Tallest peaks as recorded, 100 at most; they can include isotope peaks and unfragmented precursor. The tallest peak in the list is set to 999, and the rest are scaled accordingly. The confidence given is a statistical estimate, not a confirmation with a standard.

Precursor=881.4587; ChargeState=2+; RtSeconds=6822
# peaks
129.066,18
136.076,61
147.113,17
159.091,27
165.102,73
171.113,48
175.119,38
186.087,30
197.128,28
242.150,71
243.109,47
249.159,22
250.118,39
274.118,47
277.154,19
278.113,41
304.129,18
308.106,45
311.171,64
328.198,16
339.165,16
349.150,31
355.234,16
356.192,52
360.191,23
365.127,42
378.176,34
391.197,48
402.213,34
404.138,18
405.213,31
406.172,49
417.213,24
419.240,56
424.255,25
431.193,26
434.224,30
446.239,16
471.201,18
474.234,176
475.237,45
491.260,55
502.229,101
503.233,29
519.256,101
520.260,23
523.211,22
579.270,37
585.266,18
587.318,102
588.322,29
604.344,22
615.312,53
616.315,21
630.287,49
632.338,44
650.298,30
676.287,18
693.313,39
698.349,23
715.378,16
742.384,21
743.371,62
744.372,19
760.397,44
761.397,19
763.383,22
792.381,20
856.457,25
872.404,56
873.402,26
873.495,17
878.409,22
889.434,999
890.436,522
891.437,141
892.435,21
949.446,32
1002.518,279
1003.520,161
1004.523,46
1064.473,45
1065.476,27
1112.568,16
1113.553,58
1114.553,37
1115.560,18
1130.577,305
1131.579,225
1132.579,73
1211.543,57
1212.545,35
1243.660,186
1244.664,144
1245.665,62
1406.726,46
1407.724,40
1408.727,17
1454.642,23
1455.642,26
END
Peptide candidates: {"LGANYLQIPVNC(cam)PFR": 0.99}
PTMs: carbamidomethylation on C12 | Chemical formula: C80H124N22O21S | Calculated mass: 1760.9032 Da | Precursor error: -0.2 ppm | Backbone bonds with an ion: 12 of 14 | Neutral mass: 1760.903 Da
Fragment assignments: 175.12 = y1; 419.24 = y3; 579.27 = y4; 693.31 = y5; 792.38 = y6; 889.43 = y7; 1002.52 = y8; 1130.58 = y9; 1243.66 = y10; 1406.73 = y11; 171.11 = b2; 242.15 = b3; 356.19 = b4; 519.26 = b5; 632.34 = b6; 760.40 = b7; 402.21 = y3-NH3; 676.29 = y5-NH3; 872.40 = y7-NH3; 1113.55 = y9-NH3; 339.17 = b4-NH3; 502.23 = b5-NH3; 615.31 = b6-NH3; 742.38 = b7-H2O; 743.37 = b7-NH3; 856.46 = b8-NH3; 328.20 = a4; 491.26 = a5; 604.34 = a6; 129.07 = GA internal; 186.09 = AN internal; 197.13 = PV internal; 243.11 = GAN internal; 249.16 = YL-CO internal; 250.12 = NY-CO internal; 277.15 = YL internal; 278.11 = NY internal; 311.17 = PVN internal; 349.15 = ANY internal; 355.23 = LQI internal; 391.20 = NYL internal; 405.21 = YLQ internal; 406.17 = GANY internal; 424.26 = IPVN internal; 471.20 = PVNC(cam) internal; 136.08 = immonium Y; 503.23 = b5-NH3 M+1; 520.26 = b5 M+1; 616.32 = b6-NH3 M+1; 744.37 = b7-NH3 M+1; 761.40 = b7 M+1; 873.40 = y7-NH3 M+1; 890.44 = y7 M+1; 891.44 = y7 M+2; 892.44 = y7 M+3; 1003.52 = y8 M+1; 1004.52 = y8 M+2; 1114.55 = y9-NH3 M+1; 1115.56 = y9-NH3 M+2; 1131.58 = y9 M+1; 1132.58 = y9 M+2; 1244.66 = y10 M+1; 1245.67 = y10 M+2; 1407.72 = y11 M+1; 1408.73 = y11 M+2

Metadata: The sample originates from Dicentrarchus labrax. Sample details: material: liver; time: 85 days of feeding. The proteins had been digested by trypsin. Data acquired on Q Exactive.